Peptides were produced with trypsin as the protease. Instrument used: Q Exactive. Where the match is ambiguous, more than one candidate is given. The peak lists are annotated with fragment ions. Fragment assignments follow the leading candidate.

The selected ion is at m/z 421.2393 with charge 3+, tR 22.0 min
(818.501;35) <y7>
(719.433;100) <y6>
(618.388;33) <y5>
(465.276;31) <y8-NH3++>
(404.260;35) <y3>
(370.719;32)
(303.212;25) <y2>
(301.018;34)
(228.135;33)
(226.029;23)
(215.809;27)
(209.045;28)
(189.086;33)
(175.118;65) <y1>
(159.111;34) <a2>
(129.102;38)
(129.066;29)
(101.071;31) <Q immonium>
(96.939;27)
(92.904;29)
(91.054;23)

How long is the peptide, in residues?
Residues: 11.

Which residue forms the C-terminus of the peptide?
Arginine (R)

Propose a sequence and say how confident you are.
{"VSEQVTTLTKR": 0.99}

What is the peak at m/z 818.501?
mz=818.501; ion=y7; description=the last 7 residues (VTTLTKR), charge 1+

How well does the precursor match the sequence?
By calculation the m/z is 421.2419, which means an error of -6.1 ppm.

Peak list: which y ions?
y1, y2, y3, y5, y6 and y7.

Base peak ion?
You are looking at y6 at m/z 719.433, which corresponds to the last 6 residues (TTLTKR), charge 1+.